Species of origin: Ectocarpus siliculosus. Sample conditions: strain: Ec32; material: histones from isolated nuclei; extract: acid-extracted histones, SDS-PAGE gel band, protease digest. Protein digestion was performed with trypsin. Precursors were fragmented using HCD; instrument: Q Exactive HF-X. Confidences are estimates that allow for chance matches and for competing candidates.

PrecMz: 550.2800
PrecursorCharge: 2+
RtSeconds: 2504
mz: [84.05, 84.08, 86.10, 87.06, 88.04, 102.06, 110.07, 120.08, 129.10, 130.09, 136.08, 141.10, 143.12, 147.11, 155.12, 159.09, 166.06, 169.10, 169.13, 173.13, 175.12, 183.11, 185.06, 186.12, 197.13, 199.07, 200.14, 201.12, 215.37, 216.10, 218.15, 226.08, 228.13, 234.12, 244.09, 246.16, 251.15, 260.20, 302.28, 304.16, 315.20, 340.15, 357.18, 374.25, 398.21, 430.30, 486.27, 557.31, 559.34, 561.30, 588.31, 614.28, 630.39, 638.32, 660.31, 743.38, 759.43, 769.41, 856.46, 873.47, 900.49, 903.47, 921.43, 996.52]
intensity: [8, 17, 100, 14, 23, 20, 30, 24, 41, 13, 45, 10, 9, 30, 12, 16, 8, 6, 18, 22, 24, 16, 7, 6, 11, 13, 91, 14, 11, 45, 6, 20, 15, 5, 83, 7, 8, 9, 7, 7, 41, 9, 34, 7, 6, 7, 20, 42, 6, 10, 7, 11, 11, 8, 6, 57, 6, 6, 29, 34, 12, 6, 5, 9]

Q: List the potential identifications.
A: NELWAGNPAK, 99%

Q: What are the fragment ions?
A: immonium E-H2O = 84.05; immonium K-NH3 = 84.08; immonium L/I = 86.10; a1 = 87.06; immonium E = 102.06; y1-H2O = 129.10; y1-NH3 = 130.09; int. PA-CO = 141.10; y1 = 147.11; immonium W = 159.09; int. PA = 169.10; y2-H2O = 200.14; y2-NH3 = 201.12; a2 = 216.10; y2 = 218.15; b2-H2O = 226.08; b2 = 244.09; y3 = 315.20; b3-NH3 = 340.15; b3 = 357.18; y5 = 486.27; y6 = 557.31; y7 = 743.38; y8 = 856.46